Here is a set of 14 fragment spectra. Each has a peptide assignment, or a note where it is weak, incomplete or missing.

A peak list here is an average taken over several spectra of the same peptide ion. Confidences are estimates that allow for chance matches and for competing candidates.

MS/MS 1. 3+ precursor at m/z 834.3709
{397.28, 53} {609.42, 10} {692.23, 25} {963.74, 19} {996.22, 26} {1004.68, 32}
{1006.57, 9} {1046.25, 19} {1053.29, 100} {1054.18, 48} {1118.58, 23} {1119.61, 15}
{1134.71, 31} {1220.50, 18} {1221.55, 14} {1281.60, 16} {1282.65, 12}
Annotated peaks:
mz,ion
397.28,y3 +YSK
609.42,y5 +LV
1220.50,y10
692.23,y11++ +Y
1118.58,b9
1281.60,b10 +Y
1053.29,b17++
1134.71,b18++ +Y
1119.61,b9 M+1
1221.55,y10 M+1
1282.65,b10 M+1
First choice: DRNYINNDLYSNS(ph)NELVYSK, moderate or DRNYINNDLYS(ph)NSNELVYSK, very low

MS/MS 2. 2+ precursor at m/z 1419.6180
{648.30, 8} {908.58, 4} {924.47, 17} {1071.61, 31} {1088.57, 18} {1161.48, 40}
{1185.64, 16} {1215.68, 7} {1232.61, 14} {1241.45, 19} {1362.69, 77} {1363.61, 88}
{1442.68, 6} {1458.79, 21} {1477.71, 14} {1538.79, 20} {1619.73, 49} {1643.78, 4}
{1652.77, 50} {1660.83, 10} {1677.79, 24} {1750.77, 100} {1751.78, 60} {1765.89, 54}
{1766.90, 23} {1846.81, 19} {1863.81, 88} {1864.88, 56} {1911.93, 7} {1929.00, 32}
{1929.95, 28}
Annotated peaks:
mz,ion
1161.48,y9
1363.61,y11 +SD
1750.77,y14 +NC(cam)L
1863.81,y15 +L
1241.45,y20++
1088.57,b9
1362.69,b11 +NC(cam)
1677.79,b14 +LSD
1538.79,y13-H3PO4
1652.77,y14-H3PO4
1765.89,y15-H3PO4
1846.81,y15-NH3
1929.00,y16-H3PO4
1232.61,y20-H2O++
1071.61,b9-NH3
1185.64,b10-NH3
1458.79,b12-NH3
1660.83,b14-NH3
1751.78,y14 M+1
1766.90,y15-H3PO4 M+1
1864.88,y15 M+1
1929.95,y16-H3PO4 M+1
First choice: LNENNNLYLNC(cam)LSDS(ph)YDENNVIK, low or LNENNNLYLNC(cam)LSDSY(ph)DENNVIK, very low or LNENNNLYLNC(cam)LS(ph)DSYDENNVIK, very low

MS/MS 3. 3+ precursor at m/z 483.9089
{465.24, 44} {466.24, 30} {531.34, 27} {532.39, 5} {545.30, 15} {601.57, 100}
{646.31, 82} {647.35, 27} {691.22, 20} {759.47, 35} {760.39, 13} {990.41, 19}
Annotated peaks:
mz,ion
531.34,y5
646.31,y6 +D
759.47,y7 +L
601.57,y11++
691.22,b6
990.41,b9 +LDA
532.39,y5 M+1
647.35,y6 M+1
760.39,y7 M+1
First choice: Q(pyro)HSAHFLDAIAEK, high
Modified residues: cyclisation to pyroglutamate on Q1
Chemical formula: C65H96N18O20
Bond coverage: 5 of 12

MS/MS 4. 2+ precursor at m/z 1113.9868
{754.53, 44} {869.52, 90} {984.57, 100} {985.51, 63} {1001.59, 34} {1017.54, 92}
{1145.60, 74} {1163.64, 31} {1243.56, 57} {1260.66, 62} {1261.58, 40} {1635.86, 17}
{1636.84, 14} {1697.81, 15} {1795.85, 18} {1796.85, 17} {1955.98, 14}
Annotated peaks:
mz,ion
1243.56,y10
754.53,b6
869.52,b7 +D
984.57,b8 +D
1795.85,b15
1017.54,y9-H3PO4
1145.60,y10-H3PO4
1260.66,y11-H3PO4
1635.86,y14-H3PO4
1697.81,b15-H3PO4
985.51,b8 M+1
1261.58,y11-H3PO4 M+1
1636.84,y14-H3PO4 M+1
1796.85,b15 M+1
First choice: NLHEFIDDKS(ph)TEGNDEKR, low or NLHEFIDDKST(ph)EGNDEKR, very low

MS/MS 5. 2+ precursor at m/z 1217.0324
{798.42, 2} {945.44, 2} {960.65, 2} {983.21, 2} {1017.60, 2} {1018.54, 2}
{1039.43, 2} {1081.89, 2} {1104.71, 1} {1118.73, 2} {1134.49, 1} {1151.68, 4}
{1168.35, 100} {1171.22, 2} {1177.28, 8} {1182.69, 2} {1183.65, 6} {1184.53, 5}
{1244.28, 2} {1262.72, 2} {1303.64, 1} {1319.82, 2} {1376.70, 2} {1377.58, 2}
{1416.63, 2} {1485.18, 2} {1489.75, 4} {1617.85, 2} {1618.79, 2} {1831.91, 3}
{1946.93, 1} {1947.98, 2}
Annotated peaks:
mz,ion
1017.60,y9
1831.91,y16
945.44,b7
1303.64,b10 +LNM
1416.63,b11 +L
798.42,b6-H2O
960.65,b8-H3PO4
1168.35,precursor-H3PO4++
1018.54,y9 M+1
First choice: RYS(ph)DTLELNMLNNNMGPNEK, low or RYSDT(ph)LELNMLNNNMGPNEK, very low or RY(ph)SDTLELNMLNNNMGPNEK, very low

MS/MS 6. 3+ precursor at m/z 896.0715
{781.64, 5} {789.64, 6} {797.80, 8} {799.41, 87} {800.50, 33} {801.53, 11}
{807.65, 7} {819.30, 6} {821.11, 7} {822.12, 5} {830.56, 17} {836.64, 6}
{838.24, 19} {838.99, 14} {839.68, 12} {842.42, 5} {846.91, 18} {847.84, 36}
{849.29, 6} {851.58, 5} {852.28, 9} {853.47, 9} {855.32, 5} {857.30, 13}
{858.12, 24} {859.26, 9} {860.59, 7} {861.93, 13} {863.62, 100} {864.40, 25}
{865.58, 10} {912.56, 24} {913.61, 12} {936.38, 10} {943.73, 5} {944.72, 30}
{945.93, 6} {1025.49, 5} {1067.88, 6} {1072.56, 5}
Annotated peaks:
mz,ion
799.41,y7
912.56,y8 +I
1072.56,b8
944.72,b15++
789.64,b13-H3PO4++
838.24,b13++ or b21+++
863.62,precursor-H3PO4+++
800.50,y7 M+1
913.61,y8 M+1
First choice: KKDT(ph)NELYMDENNVIPGHMTTR, high or KKDTNELY(ph)MDENNVIPGHMTTR, very low
Modified residues: phosphorylation on T4
Chemical formula: C109H177N32O41PS2
Bond coverage: 3 of 21

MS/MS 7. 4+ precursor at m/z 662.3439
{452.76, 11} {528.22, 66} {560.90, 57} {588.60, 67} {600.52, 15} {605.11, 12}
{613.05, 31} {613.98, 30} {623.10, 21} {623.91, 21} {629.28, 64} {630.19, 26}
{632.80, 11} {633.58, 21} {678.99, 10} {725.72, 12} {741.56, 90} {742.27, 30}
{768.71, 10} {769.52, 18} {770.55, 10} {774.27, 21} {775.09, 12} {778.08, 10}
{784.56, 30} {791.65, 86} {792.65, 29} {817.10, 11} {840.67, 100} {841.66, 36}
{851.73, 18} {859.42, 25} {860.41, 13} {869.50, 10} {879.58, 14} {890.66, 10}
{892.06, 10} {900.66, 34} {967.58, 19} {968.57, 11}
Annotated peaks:
mz,ion
840.67,y14++
560.90,y14+++
774.27,y20+++
769.52,b7
967.58,b9 +VV
768.71,b14++
791.65,y14-H3PO4++ or y13++
770.55,b7 M+1
968.57,b9 M+1
First choice: VVKPDETVVPEVKDGYSVIHLS(ph)R, very low or VVKPDETVVPEVKDGYS(ph)VIHLSR, very low or VVKPDETVVPEVKDGY(ph)SVIHLSR, very low

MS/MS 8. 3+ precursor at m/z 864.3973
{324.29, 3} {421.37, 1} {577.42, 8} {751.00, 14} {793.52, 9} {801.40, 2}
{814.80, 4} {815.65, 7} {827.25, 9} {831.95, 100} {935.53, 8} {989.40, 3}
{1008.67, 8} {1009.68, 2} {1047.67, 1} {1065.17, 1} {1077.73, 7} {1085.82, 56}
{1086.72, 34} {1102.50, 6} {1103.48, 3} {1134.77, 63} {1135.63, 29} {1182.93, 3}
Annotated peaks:
mz,ion
577.42,y5
935.53,y9
1102.50,y10 +S(ph)
1134.77,y20++
324.29,b3 +IPL
421.37,b4 +P
801.40,y15-H3PO4++
751.00,y20-H2O+++
1085.82,y19++ or y20-H3PO4++
831.95,precursor-H3PO4+++
First choice: IPLPPSWTDNPRDS(ph)GEGDTTSLR, moderate or IPLPPSWTDNPRDSGEGDTTS(ph)LR, very low or IPLPPSWTDNPRDSGEGDT(ph)TSLR, very low

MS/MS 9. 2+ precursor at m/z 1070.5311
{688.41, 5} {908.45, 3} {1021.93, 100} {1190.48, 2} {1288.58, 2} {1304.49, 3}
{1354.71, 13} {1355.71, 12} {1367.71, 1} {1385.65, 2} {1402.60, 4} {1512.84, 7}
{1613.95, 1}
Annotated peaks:
mz,ion
1354.71,y12
1512.84,y14 +GT
1385.65,b12
688.41,b7-H3PO4
1367.71,b12-H2O
1021.93,precursor-H3PO4++
1355.71,y12 M+1
First choice: AYT(ph)LVGTPHYMAPEVILGK, low or AYTLVGT(ph)PHYMAPEVILGK, very low or AY(ph)TLVGTPHYMAPEVILGK, very low

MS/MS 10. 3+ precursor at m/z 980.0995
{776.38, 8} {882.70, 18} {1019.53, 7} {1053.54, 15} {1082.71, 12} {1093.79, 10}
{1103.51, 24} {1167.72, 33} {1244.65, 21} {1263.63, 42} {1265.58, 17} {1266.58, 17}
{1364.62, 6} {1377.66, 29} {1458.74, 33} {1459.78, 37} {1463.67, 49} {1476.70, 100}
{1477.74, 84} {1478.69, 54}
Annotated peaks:
mz,ion
1377.66,b12
1476.70,b13 +V
1364.62,y12-H3PO4
1019.53,b9-NH3
1244.65,b11-H2O
1477.74,b13 M+1
First choice: MSFPETVDEILDVSEDEGEELIS(ph)FK, very low or MSFPETVDEILDVS(ph)EDEGEELISFK, very low

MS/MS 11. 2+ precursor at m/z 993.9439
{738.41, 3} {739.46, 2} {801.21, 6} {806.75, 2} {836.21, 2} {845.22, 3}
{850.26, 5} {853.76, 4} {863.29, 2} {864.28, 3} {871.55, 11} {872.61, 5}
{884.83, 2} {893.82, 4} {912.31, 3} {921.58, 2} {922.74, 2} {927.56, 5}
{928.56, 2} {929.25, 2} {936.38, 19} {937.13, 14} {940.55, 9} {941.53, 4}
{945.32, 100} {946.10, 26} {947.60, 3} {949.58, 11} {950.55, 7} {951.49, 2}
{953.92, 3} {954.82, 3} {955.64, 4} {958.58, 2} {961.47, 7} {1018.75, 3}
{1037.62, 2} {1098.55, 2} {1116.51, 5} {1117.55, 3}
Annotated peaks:
mz,ion
949.58,y8
1116.51,y9 +S(ph)
871.55,b8
1098.55,y9-H2O
940.55,b9-H3PO4
1037.62,b10-H3PO4
945.32,precursor-H3PO4++
872.61,b8 M+1
941.53,b9-H3PO4 M+1
First choice: SNSPLKEDS(ph)PNSYNNIK, moderate or SNSPLKEDSPNS(ph)YNNIK, very low

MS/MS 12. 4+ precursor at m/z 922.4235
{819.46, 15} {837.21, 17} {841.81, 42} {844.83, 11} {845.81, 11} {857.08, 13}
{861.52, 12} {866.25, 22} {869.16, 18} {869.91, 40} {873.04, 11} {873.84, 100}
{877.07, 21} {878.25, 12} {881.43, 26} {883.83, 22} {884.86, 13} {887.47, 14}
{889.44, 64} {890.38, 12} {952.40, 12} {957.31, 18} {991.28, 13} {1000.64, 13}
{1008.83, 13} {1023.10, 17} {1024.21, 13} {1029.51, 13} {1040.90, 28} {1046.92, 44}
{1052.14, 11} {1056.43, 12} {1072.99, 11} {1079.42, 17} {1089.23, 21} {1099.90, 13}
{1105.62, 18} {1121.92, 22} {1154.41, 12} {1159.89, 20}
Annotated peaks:
mz,ion
1008.83,y17++
1052.14,y18++ +S
First choice: ILKS(ph)S(ph)EEVGEHTNSIINEDINKDQTDIIDEK, very low or ILKSS(ph)EEVGEHTNS(ph)IINEDINKDQTDIIDEK, very low or ILKS(ph)SEEVGEHTNS(ph)IINEDINKDQTDIIDEK, very low or ILKSS(ph)EEVGEHT(ph)NSIINEDINKDQTDIIDEK, very low

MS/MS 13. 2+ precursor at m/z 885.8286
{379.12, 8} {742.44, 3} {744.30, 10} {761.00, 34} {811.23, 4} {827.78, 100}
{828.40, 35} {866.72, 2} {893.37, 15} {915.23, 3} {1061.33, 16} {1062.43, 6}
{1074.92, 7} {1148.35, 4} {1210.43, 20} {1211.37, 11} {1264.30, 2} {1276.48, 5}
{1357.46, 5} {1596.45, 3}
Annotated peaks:
mz,ion
379.12,y3 +M(ox)GR
828.40,y7
1210.43,y10 +S(ph)NT
1357.46,y11 +M(ox)
761.00,y12++ +Y
1264.30,b10
1596.45,b13 +QM(ox)G
811.23,y7-NH3
744.30,b6-H3PO4
915.23,a7
1211.37,y10 M+1
First choice: SYYM(ox)S(ph)NTSFSQM(ox)GR, moderate or SYYM(ox)SNT(ph)SFSQM(ox)GR, very low or SYYM(ox)SNTS(ph)FSQM(ox)GR, very low

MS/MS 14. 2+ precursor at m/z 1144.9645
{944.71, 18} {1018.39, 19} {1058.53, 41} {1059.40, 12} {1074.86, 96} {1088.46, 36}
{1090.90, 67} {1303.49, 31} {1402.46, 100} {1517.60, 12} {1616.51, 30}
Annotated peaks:
mz,ion
1088.46,y17++
1303.49,b10
1402.46,b11 +V
1517.60,b12 +D
1616.51,b13 +V
First choice: (ac)-ADEEFS(ph)DEEEVDVEEILK(ac), high
Modified residues: acetylation on the N-terminus, phosphorylation on S6 and acetylation on K18
Chemical formula: C94H142N19O45P
Bond coverage: 5 of 17

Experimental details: This sample is of Plasmodium falciparum origin. The method of fragmentation was CID. Fragment m/z values are accurate only to about 0.5.